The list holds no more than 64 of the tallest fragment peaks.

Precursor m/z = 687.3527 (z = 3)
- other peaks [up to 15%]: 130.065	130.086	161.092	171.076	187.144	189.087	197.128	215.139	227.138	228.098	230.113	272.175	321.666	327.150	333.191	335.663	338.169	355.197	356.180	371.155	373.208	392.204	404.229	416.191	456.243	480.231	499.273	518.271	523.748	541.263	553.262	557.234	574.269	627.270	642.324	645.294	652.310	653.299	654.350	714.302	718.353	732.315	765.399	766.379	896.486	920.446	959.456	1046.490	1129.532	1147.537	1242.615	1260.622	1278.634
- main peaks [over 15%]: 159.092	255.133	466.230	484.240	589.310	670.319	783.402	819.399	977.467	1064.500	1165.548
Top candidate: (+26.02)-INTQWLLTSGTTEANAWK 85%
Modified residues: an acetaldehyde adduct on the N-terminus
Calculated mass: 2059.0375 Da
Bond coverage: 12 of 17
Protein's organism: Streptomyces avidinii
Neutral mass: 2059.036 Da
Stretches of unproven order: I1-T3, Q4-L6, W17-K18
Matched peaks:
333.191: y2
404.229: y3
518.271: y4
589.310: y5
718.353: y6
819.399: y7
920.446: y8
977.467: y9
1064.500: y10
1165.548: y11
1278.634: y12
355.197: b3
130.086: y1-NH3
959.456: y9-H2O
480.231: y9-H2O^2
1046.490: y10-H2O
523.748: y10-H2O^2
1147.537: y11-H2O
574.269: y11-H2O^2
1260.622: y12-H2O
338.169: b3-NH3
466.230: b4-NH3
652.310: b5-NH3
765.399: b6-NH3
161.092: internal-TS-CO
171.076: internal-TS-H2O
187.144: internal-LT-CO
189.087: internal-TS
197.128: internal-LT-H2O
215.139: internal-LT
230.113: internal-TQ
416.191: internal-TQW
159.092: immonium W

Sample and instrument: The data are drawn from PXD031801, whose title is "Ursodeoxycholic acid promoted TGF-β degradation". This sample is of Mus musculus origin. Proteins were cut into peptides with trypsin. Acquisition details: instrument Orbitrap Fusion Lumos, fragmentation HCD.